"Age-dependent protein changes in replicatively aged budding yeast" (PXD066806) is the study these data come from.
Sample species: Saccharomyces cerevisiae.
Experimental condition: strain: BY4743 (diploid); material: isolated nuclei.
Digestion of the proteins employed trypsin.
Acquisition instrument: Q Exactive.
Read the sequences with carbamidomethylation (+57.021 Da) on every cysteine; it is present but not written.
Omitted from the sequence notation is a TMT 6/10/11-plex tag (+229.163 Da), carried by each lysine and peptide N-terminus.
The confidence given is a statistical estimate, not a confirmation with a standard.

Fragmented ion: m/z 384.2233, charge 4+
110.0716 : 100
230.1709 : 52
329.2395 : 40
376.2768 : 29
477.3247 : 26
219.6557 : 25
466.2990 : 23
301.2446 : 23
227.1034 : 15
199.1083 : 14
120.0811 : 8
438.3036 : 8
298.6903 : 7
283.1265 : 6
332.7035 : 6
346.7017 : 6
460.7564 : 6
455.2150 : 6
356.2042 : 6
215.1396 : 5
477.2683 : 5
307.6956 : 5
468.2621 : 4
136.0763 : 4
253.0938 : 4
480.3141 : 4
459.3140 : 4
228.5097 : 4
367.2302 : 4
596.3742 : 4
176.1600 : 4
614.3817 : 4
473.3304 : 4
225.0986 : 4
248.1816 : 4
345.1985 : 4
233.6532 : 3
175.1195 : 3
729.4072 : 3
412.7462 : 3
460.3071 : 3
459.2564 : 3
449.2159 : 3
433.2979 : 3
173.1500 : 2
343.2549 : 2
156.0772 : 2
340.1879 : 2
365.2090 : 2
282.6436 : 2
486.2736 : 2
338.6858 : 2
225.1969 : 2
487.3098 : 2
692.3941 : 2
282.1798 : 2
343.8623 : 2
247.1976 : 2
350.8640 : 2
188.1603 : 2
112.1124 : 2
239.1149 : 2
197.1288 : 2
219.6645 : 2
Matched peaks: 376.2768 (y_1) | 477.3247 (y_2) | 614.3817 (y_3) | 307.6956 (y_3 2+) | 729.4072 (y_4) | 365.2090 (y_4 2+) | 486.2736 (y_6 2+) | 329.2395 (b_1) | 466.2990 (b_2) | 233.6532 (b_2 2+) | 282.1798 (b_3 2+) | 692.3941 (b_4) | 346.7017 (b_4 2+) | 460.7564 (b_6 2+) | 459.3140 (y_2-H2O) | 596.3742 (y_3-H2O) | 298.6903 (y_3-H2O 2+) | 356.2042 (y_4-H2O 2+) | 412.7462 (y_5-H2O 2+) | 477.2683 (y_6-H2O 2+) | 301.2446 (a_1) | 438.3036 (a_2) | 199.1083 (int(PE-CO)) | 225.0986 (int(DH-CO)) | 227.1034 (int(PE)) | 239.1149 (int(HT)) | 253.0938 (int(DH)) | 340.1879 (int(PEI)) | 455.2150 (int(PEID)) | 110.0716 (imm(H)) | 230.1709 (tag ion)
Best match: VHPEIDHTK
Probability: 99%
Other contenders: nothing close
Formula: C63[13C]8H114N16[15N]2O19
Calculated mass: 1532.8717 Da
Precursor mass error: -4.9 ppm
Explained intensity: 76%
Protein's organism: Saccharomyces cerevisiae